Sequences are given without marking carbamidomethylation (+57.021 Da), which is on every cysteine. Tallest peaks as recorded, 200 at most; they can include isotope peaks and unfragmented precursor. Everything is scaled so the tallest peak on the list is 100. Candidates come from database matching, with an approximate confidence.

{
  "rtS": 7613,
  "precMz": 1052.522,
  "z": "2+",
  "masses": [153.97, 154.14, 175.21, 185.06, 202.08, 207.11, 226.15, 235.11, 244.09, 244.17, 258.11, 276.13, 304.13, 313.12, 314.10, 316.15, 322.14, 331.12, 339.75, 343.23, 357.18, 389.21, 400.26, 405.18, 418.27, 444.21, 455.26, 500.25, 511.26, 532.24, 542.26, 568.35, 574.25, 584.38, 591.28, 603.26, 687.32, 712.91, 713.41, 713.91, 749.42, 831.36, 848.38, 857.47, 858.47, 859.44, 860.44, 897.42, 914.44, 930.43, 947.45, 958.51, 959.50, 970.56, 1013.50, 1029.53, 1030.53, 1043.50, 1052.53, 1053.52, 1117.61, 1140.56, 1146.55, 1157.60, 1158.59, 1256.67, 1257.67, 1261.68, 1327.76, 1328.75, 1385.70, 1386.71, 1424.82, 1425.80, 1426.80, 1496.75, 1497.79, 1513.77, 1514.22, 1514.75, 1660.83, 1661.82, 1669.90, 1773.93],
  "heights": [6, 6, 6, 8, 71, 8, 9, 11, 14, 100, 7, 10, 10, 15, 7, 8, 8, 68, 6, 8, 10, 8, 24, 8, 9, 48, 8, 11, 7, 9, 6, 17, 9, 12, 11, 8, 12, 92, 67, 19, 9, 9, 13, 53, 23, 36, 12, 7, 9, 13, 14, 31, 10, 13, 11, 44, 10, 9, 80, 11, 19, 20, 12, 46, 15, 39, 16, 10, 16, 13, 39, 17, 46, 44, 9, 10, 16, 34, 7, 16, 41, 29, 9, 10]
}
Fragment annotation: 244.17 = y2 | 202.08 = b2 | 331.12 = b3 | 444.21 = b4 | 1157.60 = y11 | 1029.53 = y10 | 1660.83 = y15 | 1385.70 = y13 | 1256.67 = y12 | 859.44 = y8 | 1513.77 = y14 | 958.51 = y9 | 400.26 = y4 | 1140.56 = y11-NH3 | 1386.71 = y13 isotope | 1257.67 = y12 isotope | 313.12 = b3-H2O | 947.45 = b8 | 848.38 = b7 | 930.43 = b8-NH3 | 584.38 = y6 | 860.44 = y8 isotope | 1146.55 = b10 | 591.28 = b5 | 1030.53 = y10 isotope | 276.13 = internal-FQ | 1773.93 = y16 | 1496.75 = y14-NH3 | 357.18 = internal-QEV | 1043.50 = precursor-H2O++ | 574.25 = b5-NH3 | 226.15 = y2-H2O | 831.36 = b7-NH3 | 343.23 = y3 | 185.06 = b2-NH3 | 405.18 = internal-FQE | 258.11 = internal-QE | 314.10 = b3-NH3
Proposed peptide: NSEIFQEVQAVCDALGVPK (secure, 99%)
Molecular formula: C91H146N24O31S
Theoretical neutral mass: 2103.0307 Da
Matched intensity: 52%
Backbone bonds with an ion: 14 of 18
Observed mass: 2103.029 Da
Residues the ladder does not order: N1-S2, C12-D13, A14-L15, P18-K19

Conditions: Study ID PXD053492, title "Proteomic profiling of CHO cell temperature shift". The sample material stems from Cricetulus griseus. Sample conditions: strain: CHO-K1 (monoclonal antibody producing); material: cells; medium: SFM-II; treatment: 37 °C (no shift). Digestion: trypsin. Spectra were acquired by HCD fragmentation; the instrument was Orbitrap Eclipse.